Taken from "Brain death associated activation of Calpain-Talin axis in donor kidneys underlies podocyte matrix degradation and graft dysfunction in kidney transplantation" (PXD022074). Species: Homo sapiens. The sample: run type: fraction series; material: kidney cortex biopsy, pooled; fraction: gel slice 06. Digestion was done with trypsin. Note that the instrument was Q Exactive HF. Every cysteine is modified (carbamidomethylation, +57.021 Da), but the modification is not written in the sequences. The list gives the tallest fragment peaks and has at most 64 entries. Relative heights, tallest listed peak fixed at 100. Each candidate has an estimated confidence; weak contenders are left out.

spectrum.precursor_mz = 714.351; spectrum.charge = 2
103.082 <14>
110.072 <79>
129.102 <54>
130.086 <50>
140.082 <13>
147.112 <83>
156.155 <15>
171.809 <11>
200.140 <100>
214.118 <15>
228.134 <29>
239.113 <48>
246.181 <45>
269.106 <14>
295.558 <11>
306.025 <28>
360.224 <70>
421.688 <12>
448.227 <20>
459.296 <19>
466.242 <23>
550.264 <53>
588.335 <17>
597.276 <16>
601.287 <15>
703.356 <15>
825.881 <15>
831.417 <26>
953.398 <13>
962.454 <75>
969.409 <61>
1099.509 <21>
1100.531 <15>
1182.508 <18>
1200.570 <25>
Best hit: NLTHMQDEVNVK, probability 99%
Mods: none
Matched intensity: 86%
Bond coverage: 10 of 11
From protein: Uveal autoantigen with coiled-coil domains and ankyrin repeats (UACA, Q9BZF9)
Protein positions: 276-287
Stretches of unproven order: N1-L2
Interpreted peaks: 110.072 = imm. H, 129.102 = y1-H2O, 130.086 = y1-NH3, 147.112 = y1, 200.140 = a2, 214.118 = VN internal, 228.134 = b2, 239.113 = TH internal, 246.181 = y2, 269.106 = HM internal, 360.224 = y3, 448.227 = b4-H2O, 459.296 = y4, 466.242 = b4, 550.264 = y9++, 588.335 = y5, 597.276 = b5, 703.356 = y6, 831.417 = y7, 962.454 = y8, 969.409 = b8, 1099.509 = y9, 1182.508 = b10, 1200.570 = y10